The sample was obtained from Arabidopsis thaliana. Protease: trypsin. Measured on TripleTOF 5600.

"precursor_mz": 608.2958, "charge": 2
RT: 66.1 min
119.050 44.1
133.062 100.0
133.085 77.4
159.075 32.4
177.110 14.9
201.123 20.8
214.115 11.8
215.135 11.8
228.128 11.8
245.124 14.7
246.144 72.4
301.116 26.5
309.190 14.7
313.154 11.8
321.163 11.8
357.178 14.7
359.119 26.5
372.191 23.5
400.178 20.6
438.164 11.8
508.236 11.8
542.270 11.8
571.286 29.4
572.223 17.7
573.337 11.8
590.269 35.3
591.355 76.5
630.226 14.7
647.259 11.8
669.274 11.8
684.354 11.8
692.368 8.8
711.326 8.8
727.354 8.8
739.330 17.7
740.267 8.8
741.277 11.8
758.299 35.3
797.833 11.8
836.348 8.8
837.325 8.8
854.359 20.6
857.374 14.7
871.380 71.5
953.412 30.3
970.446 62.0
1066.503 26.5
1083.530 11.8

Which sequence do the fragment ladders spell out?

Given a precursor m/z of 608.2958 and a charge of 2+, the neutral mass equals 1214.577 Da.

We read the b series from the N-terminus, starting from a proton (1.007):
b? 301.116: +300.109 = a gap that could be H + Y, or N + W
b? 400.178: +99.062 = V
b? 630.226: +230.048 = a gap consistent with D + D
b? 758.299: +128.073 = Q
b? 871.380: +113.081 = L/I
b? 970.446: +99.066 = V
b? 1083.530: +113.084 = L/I
From the final b ion to the full peptide (MH+, water subtracted): 114.04 = N

So far the sequence reads (300.109 Da)V(230.048 Da)QLVLN, with masses in place of the unread parts. Each L may be isoleucine.

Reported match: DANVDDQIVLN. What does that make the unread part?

300.109: DAN, 300.107 by calculation
230.048: DD, 230.054 by calculation
Peptide mass: 1214.578 Da (calculated).

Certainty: 99%
Fragment matches: 133.062 -> y1, 159.075 -> a2, 246.144 -> y2, 301.116 -> b3, 357.178 -> int. DQI, 359.119 -> int. DDQ, 400.178 -> b4, 630.226 -> b6, 684.354 -> y6-NH3, 741.277 -> b7-NH3, 758.299 -> b7, 854.359 -> b8-NH3, 871.380 -> b8, 953.412 -> b9-NH3, 970.446 -> b9, 1066.503 -> b10-NH3, 1083.530 -> b10